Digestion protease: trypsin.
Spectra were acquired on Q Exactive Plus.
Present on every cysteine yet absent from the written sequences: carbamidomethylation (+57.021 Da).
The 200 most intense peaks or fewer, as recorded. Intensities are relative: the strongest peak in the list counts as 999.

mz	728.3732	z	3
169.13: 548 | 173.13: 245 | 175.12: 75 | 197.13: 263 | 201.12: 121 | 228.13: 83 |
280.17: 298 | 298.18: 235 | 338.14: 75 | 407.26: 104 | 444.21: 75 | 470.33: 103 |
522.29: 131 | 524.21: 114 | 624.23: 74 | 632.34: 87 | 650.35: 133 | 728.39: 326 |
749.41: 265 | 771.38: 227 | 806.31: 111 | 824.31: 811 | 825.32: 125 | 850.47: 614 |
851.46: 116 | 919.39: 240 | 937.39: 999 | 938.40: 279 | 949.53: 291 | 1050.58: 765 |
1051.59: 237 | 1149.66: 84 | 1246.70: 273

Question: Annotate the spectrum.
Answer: 169.13: internal PV-CO | 173.13: internal VT-CO | 197.13: internal PV | 201.12: internal VT | 228.13: internal VQ | 280.17: internal PVT-H2O | 298.18: internal PVT | 338.14: b_3 | 407.26: y_3 | 444.21: internal TVQD | 522.29: y_4 | 524.21: b_5 | 632.34: y_5-H2O | 650.35: y_5 | 749.41: y_6 | 806.31: b_8-H2O | 824.31: b_8 | 825.32: b_8 M+1 | 850.47: y_7 | 851.46: y_7 M+1 | 919.39: b_9-H2O | 937.39: b_9 | 938.40: b_9 M+1 | 949.53: y_8 | 1050.58: y_9 | 1051.59: y_9 M+1 | 1246.70: y_11

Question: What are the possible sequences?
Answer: EAHDAQGDIPVTVTVQDFLK
Estimated confidence: near certain

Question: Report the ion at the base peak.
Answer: The peak at m/z 937.39 comes from b_9, that is, the first 9 residues (EAHDAQGDI), charge 1+.